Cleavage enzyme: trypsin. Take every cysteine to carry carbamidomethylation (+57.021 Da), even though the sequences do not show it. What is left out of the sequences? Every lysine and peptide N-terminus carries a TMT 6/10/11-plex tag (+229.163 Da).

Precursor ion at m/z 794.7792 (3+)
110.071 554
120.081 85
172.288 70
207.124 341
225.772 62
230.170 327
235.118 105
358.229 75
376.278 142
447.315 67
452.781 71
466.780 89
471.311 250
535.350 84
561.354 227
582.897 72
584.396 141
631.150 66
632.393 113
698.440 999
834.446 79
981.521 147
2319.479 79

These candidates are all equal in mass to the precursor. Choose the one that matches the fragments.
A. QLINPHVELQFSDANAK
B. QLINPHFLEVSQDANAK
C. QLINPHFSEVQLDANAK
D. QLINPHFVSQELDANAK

Choice A (QLINPHVELQFSDANAK).

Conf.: 99%
Identified fragments:
* 376.278 = y1
* 447.315 = y2
* 561.354 = y3
* 632.393 = y4
* 834.446 = y6
* 981.521 = y7
* 358.229 = b1
* 471.311 = b2
* 584.396 = b3
* 698.440 = b4
* 466.780 = b6++
* 207.124 = PH-CO internal
* 235.118 = PH internal
* 110.071 = imm H
* 120.081 = imm F
* 230.170 = whole tag